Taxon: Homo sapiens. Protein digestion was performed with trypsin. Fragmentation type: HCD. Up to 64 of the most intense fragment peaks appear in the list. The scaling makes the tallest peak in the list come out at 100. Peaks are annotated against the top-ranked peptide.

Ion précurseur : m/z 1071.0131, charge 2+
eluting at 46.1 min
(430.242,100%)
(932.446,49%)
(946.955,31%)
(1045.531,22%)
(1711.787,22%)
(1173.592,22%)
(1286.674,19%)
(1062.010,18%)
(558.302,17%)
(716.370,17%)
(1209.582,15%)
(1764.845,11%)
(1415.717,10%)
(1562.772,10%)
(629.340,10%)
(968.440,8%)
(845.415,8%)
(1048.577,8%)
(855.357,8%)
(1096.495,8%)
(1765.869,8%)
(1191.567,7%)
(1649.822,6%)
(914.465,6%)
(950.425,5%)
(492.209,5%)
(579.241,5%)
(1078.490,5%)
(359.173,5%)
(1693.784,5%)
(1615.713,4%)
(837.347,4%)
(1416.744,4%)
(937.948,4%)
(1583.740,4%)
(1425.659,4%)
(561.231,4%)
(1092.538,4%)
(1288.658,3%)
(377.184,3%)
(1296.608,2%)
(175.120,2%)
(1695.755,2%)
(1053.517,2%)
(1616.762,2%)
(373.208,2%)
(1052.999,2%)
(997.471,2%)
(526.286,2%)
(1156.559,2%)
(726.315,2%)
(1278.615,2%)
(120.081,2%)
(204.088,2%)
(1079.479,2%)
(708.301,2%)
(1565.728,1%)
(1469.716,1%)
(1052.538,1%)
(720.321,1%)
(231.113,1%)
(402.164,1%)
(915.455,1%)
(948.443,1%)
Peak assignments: y4 at 430.242, y9 at 932.446, y17++ at 946.955, y10 at 1045.531, b15 at 1711.787, y11 at 1173.592, y12 at 1286.674, prec-H2O++ at 1062.010, y5 at 558.302, y7 at 716.370, b10 at 1209.582, y16 at 1764.845, y13 at 1415.717, y14 at 1562.772, y6 at 629.340, b8 at 968.440, y8 at 845.415, b7 at 855.357, b9 at 1096.495, b10-H2O at 1191.567, y15 at 1649.822, b8-H2O at 950.425, b4 at 492.209, b5 at 579.241, b9-H2O at 1078.490, b3-H2O at 359.173, b15-H2O at 1693.784, b7-H2O at 837.347, y17-H2O++ at 937.948, b14 at 1583.740, b12 at 1425.659, b5-H2O at 561.231, b3 at 377.184, b11 at 1296.608, y1 at 175.120, y18++ at 997.471, y11-NH3 at 1156.559, b6 at 726.315, b11-H2O at 1278.615, immonium F at 120.081, b9-NH3 at 1079.479, b6-H2O at 708.301, b14-H2O at 1565.728, b2-H2O at 231.113
ID: FTQN[Deamidated]SFELQISESAQPGTR
How sure: 99%
Elemental formula: C92H141N25O34
Precursor error: +2.0 ppm
Explained intensity: 89%
Backbone bonds with an ion: 16 of 18
Measured neutral mass: 2140.012 Da
Residues whose order the peaks leave open: P16-T18